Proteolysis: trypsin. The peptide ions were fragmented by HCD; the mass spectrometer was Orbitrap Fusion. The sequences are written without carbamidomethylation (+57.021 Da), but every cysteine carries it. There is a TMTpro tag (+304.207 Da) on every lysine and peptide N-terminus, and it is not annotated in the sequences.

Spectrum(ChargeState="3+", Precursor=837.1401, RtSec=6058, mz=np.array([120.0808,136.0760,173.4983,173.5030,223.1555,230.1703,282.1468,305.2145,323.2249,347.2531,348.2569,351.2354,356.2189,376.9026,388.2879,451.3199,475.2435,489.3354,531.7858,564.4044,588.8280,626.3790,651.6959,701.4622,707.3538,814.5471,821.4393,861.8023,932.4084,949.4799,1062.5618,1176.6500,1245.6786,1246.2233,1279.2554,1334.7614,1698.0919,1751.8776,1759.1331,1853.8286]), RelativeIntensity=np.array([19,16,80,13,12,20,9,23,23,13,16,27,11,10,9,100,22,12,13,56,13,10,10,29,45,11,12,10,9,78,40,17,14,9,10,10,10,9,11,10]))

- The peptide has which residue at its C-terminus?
  It is lysine (K).

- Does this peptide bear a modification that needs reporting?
  No reportable modification.

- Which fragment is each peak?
  451.3199 (y(1)), 564.4044 (y(2)), 701.4622 (y(3)), 351.2354 (y(3)^2+), 814.5471 (y(4)), 1334.7614 (y(8)), 707.3538 (b(4)), 949.4799 (b(6)), 1062.5618 (b(7)), 356.2189 (int(LEI)), 136.0760 (imm(Y)), 305.2145 (tag ion)

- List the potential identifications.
  - TADDLEIIYDELLHIK | 0.99

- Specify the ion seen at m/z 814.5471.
  Ion y(4) is the peak at m/z 814.5471: the last 4 residues (LHIK), charge 1+.

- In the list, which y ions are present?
  y1, y2, y3, y4 and y8.